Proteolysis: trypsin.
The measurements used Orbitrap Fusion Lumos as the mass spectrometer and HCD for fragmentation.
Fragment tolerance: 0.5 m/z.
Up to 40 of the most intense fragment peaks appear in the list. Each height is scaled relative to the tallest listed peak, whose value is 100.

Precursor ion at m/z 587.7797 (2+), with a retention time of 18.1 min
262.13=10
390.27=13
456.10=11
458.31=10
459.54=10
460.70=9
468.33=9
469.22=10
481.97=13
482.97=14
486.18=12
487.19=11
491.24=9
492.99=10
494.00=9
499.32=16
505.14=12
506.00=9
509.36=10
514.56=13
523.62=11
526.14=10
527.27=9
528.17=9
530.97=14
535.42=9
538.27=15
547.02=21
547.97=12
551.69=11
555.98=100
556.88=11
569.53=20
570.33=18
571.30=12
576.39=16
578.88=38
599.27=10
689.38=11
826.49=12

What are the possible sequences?
GGSM(+15.99)HIADKDK - 99%

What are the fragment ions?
{"262.13": "y(2)", "390.27": "y(3)", "505.14": "y(4)", "576.39": "y(5)", "689.38": "y(6)", "826.49": "y(7)", "530.97": "y(9)^2", "486.18": "b(5)", "599.27": "b(6)", "578.88": "prec-H2O^2"}